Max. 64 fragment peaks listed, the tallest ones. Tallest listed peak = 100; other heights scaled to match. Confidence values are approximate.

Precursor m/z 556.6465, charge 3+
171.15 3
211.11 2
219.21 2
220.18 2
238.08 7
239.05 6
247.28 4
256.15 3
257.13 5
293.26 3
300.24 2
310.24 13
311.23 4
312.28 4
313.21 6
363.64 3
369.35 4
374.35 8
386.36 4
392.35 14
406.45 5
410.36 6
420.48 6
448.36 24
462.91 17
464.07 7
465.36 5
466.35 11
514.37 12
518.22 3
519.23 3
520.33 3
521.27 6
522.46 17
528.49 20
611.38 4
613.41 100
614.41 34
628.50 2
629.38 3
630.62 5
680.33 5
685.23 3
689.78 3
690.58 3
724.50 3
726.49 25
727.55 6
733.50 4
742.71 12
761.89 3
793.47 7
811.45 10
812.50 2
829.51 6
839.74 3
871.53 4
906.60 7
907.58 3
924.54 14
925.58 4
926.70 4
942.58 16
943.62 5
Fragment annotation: y2 +YK 310.24 | y5 +GFV 613.41 | y6 +L 726.49 | y7++ +L 420.48 | y8 +S 926.70 | y9++ +L 520.33 | y13++ 742.71 | b3 +ALD 300.24 | b6 +LES 629.38 | b8 +LS 829.51 | b9 +L 942.58 | b10++ +L 528.49 | y2-NH3 293.26 | y3-NH3 392.35 | b6-H2O 611.38 | b7-H2O 724.50 | b8-H2O 811.45 | b9-H2O 924.54 | b9-H2O++ 462.91 | a5 514.37 | y5 M+1 614.41 | y6 M+1 727.55 | b8-H2O M+1 812.50 | b9-H2O M+1 925.58 | b9 M+1 943.62
Rank 1: ALDLESLSLLGFVYK
Certainty: 0.99
Chemical formula: C79H126N16O23; Share of listed intensity explained: 62%; Bond coverage: 8 of 14; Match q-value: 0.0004; Species: Homo sapiens; Measured neutral mass: 1666.918 Da

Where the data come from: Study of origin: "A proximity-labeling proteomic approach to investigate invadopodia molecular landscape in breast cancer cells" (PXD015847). The sample comes from Homo sapiens. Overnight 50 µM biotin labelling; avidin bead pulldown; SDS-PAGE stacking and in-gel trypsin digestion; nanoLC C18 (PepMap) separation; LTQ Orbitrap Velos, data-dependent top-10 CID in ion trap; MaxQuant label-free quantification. Digestion was done with trypsin. Data acquired on LTQ Orbitrap Velos. The fragment scans are low resolution (about ±0.5 m/z).